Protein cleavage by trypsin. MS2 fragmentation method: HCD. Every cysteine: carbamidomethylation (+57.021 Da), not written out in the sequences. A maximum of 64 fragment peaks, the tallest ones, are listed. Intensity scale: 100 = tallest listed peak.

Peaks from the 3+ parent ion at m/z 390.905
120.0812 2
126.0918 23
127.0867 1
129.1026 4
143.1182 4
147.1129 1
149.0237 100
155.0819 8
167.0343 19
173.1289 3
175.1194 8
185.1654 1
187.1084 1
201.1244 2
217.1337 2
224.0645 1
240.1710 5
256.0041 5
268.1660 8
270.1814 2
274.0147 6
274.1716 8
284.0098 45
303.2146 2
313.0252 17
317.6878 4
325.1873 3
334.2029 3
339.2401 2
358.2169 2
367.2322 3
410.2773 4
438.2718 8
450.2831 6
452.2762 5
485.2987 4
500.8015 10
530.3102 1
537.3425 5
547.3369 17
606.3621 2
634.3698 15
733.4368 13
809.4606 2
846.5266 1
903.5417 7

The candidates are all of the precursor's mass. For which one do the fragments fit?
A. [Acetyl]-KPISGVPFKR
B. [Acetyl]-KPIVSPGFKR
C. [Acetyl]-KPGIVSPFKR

[Acetyl]-KPGIVSPFKR, labeled C. Ion matches (b and y): 9 for A, 7 for B and 16 for C.

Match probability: 0.98
Identified fragments: 175.1194 [y1]; 303.2146 [y2]; 450.2831 [y3]; 547.3369 [y4]; 274.1716 [y4 2+]; 634.3698 [y5]; 317.6878 [y5 2+]; 733.4368 [y6]; 846.5266 [y7]; 903.5417 [y8]; 452.2762 [y8 2+]; 500.8015 [y9 2+]; 334.2029 [y9 3+]; 268.1660 [b2]; 325.1873 [b3]; 438.2718 [b4]; 537.3425 [b5]; 217.1337 [y3-NH3 2+]; 530.3102 [y4-NH3]; 358.2169 [y6-H2O 2+]; 606.3621 [b6-H2O]; 143.1182 [a1]; 240.1710 [a2]; 410.2773 [a4]; 270.1814 [internal GIV]; 367.2322 [internal PGIV]; 120.0812 [immonium F]